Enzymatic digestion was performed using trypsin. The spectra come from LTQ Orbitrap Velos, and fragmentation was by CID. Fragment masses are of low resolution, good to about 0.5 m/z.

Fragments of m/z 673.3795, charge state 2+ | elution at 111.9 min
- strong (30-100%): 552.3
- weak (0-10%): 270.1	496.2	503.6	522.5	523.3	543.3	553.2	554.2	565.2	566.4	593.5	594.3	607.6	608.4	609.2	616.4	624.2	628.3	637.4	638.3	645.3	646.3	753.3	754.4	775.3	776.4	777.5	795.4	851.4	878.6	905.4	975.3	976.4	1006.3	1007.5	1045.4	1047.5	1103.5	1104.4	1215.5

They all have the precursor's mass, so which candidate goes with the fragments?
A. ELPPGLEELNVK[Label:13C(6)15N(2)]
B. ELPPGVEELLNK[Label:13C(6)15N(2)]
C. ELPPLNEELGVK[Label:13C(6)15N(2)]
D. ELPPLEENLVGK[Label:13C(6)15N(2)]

Answer: B, ELPPGVEELLNK[Label:13C(6)15N(2)]. For the b and y ions, the match counts are 6 for A, 9 for B, 6 for C and 5 for D.

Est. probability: 98%
Matched peaks:
ion	m/z
y10^2	552.3
y6	753.3
y6 isotope	754.4
y9	1006.3
y9 isotope	1007.5
y10	1103.5
y10 isotope	1104.4